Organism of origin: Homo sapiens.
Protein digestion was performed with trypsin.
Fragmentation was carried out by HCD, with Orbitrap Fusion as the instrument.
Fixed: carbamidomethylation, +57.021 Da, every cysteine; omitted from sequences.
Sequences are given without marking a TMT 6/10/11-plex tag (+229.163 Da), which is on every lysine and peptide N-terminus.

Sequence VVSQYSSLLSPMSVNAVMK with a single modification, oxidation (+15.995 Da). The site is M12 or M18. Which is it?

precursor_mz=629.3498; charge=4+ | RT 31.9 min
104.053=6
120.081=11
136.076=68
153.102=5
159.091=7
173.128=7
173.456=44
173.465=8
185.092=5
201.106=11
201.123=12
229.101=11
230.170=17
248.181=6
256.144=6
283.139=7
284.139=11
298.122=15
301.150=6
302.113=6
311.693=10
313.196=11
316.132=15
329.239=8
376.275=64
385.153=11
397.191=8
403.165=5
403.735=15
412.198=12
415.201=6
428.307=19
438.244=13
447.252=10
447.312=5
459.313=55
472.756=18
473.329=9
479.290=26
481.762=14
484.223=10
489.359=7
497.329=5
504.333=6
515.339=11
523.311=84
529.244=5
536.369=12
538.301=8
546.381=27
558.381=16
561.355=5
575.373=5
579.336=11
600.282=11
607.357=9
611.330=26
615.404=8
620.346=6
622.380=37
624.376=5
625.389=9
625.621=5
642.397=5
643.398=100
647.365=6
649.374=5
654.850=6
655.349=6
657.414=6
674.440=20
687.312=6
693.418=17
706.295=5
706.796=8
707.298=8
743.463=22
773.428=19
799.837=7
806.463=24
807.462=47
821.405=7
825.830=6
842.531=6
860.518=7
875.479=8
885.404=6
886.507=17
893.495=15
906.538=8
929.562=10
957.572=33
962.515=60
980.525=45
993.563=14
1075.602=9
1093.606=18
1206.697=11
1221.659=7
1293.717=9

What is seen for y2 at 523.311, y3 at 622.380 and y5 at 807.462 fits M18 and does not fit M12. Site: M18. Peptide: VVSQYSSLLSPMSVNAVM[Oxidation]K.

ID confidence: 0.99
Marked peaks: 104.053 = immonium M, 136.076 = immonium Y, 173.128 = internal SL-CO, 185.092 = internal SP, 201.106 = internal PM-CO, 201.123 = internal SL, 229.101 = internal PM, 230.170 = whole tag, 283.139 = internal SVN-H2O, 298.122 = internal SPM-H2O, 301.150 = internal SVN, 311.693 = y3^2, 316.132 = internal SPM, 329.239 = b1, 376.275 = y1, 403.165 = internal SPMS, 415.201 = internal PMSV, 428.307 = b2, 459.313 = y2-CH4SO, 497.329 = b3-H2O, 515.339 = b3, 523.311 = y2, 529.244 = internal PMSVN, 558.381 = y3-CH4SO, 600.282 = internal PMSVNA, 611.330 = y9^2, 615.404 = a4, 622.380 = y3, 625.389 = b4-H2O, 643.398 = b4, 654.850 = y10^2, 655.349 = y10^2 M+1, 693.418 = y4, 743.463 = y5-CH4SO, 806.463 = b5, 807.462 = y5, 842.531 = y6-CH4SO, 875.479 = b6-H2O, 893.495 = b6, 906.538 = y6, 929.562 = y7-CH4SO, 962.515 = b7-H2O, 980.525 = b7, 993.563 = y7, 1075.602 = b8-H2O, 1093.606 = b8, 1206.697 = b9, 1221.659 = y9, 1293.717 = b10